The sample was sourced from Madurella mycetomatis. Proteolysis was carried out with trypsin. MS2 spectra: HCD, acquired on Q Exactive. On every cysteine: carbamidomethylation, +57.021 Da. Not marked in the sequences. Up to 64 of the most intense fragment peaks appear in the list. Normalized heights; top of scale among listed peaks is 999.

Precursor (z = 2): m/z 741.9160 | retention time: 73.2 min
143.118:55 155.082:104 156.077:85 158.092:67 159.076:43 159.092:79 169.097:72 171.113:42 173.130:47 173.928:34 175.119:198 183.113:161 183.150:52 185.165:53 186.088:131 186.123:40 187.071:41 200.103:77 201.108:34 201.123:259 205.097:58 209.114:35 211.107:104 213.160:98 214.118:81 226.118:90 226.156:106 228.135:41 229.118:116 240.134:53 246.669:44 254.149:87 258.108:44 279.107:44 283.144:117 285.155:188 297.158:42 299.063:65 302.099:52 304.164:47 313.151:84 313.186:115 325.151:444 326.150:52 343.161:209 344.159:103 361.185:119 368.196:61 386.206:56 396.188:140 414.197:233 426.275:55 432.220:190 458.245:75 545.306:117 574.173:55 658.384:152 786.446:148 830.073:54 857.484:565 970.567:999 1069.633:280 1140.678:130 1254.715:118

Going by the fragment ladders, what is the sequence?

A neutral mass of 1481.817 Da follows from the precursor at m/z 741.9160 with charge 2+.

Reading the y ions from the C-terminus, with water plus a proton (19.018) as the start:
y1 175.119: +156.101 = R
y2 304.164: +129.045 = E
y3 361.185: +57.021 = G
y4 432.220: +71.035 = A
y5 545.306: +113.086 = L/I
y6 658.384: +113.078 = L/I
y7 786.446: +128.062 = Q
y8 857.484: +71.038 = A
y9 970.567: +113.083 = L/I
y10 1069.633: +99.066 = V
y11 1140.678: +71.045 = A
y12 1254.715: +114.037 = N
Spacing between the final y ion and MH+: 228.11 = a gap, perhaps D + L/I, or E + V, or M + P

Here is the b series, read from the N-terminus and starting from a proton (1.007):
b2 229.118: +228.111 = a gap, perhaps D + L/I, or E + V, or M + P
b3 343.161: +114.043 = N
b4 414.197: +71.036 = A

That gives [228.111]NAVLAQLLAGER; these steps do not settle the rest. L is written for L/I.

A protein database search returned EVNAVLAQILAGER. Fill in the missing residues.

228.111: EV, 228.111 by calculation
Whole peptide: calculated 1481.820 Da, measured 1481.817.

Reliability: secure, 99%
Annotated peaks:
970.57  y9
857.48  y8
325.15  b3-H2O
1069.63  y10
201.12  a2
414.20  b4
343.16  b3
175.12  y1
432.22  y4
285.16  internal-VNA
658.38  y6
786.45  y7
396.19  b4-H2O
186.09  internal-NA
1140.68  y11
361.19  y3
1254.72  y12
545.31  y5
229.12  b2
313.19  internal-LAQ
211.11  b2-H2O
344.16  y3-NH3
213.16  internal-VL
214.12  internal-VN
200.10  internal-AQ
158.09  y1-NH3
386.21  a4
426.28  internal-LAQI
143.12  internal-AV-CO
185.17  internal-VL-CO
304.16  y2
258.11  internal-AGE
159.08  internal-GE-CO
171.11  internal-AV
187.07  internal-GE
186.12  internal-VN-CO